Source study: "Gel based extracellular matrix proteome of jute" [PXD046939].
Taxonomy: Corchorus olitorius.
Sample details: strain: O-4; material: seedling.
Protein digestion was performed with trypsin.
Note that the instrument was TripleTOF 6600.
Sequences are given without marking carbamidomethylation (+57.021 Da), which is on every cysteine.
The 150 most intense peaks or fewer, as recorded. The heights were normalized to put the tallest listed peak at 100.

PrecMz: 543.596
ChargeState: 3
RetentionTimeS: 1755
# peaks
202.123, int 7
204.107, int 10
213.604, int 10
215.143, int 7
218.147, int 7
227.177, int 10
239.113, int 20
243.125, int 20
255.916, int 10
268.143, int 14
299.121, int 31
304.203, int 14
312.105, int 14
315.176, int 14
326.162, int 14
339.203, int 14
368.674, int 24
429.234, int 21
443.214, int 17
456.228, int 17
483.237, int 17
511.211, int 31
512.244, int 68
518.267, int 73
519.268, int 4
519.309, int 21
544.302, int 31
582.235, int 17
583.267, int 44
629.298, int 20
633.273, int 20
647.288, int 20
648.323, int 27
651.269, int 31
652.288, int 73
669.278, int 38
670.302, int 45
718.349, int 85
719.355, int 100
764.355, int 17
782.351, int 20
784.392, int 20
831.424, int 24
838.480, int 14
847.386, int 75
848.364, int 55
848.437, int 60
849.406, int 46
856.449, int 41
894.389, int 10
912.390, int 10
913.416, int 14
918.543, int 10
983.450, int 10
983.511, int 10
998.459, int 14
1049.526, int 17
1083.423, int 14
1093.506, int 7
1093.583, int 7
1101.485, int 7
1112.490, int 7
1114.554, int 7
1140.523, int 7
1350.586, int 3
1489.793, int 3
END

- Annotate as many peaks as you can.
  y(2) at 218.147 | y(4) at 518.267 | y(5) at 647.288 | y(6) at 718.349 | y(7) at 847.386 | b(2) at 239.113 | b(5) at 511.211 | b(6) at 582.235 | b(7) at 669.278 | b(8) at 782.351 | b(9)^2 at 456.228 | y(3)-NH3 at 315.176 | y(5)-H2O at 629.298 | y(10)-NH3 at 1101.485 | b(7)-H2O at 651.269 | b(7)-NH3 at 652.288 | b(8)-H2O at 764.355 | b(9)-NH3 at 894.389 | b(11)-H2O at 1093.506 | int LEAE at 443.214 | y(4) isotope at 519.268

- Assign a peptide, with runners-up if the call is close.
  HTSQGASLEAEWNAK
How sure: 99%

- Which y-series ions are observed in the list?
  y2, y4, y5, y6 and y7.

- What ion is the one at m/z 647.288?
  That's y(5) at m/z 647.288, in other words the last 5 residues (EWNAK), charge 1+.

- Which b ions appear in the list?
  b2, b5, b6, b7, b8 and b9.

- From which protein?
  transketolase (COLO4_12528, A0A1R3K0M1), residues 380 to 394.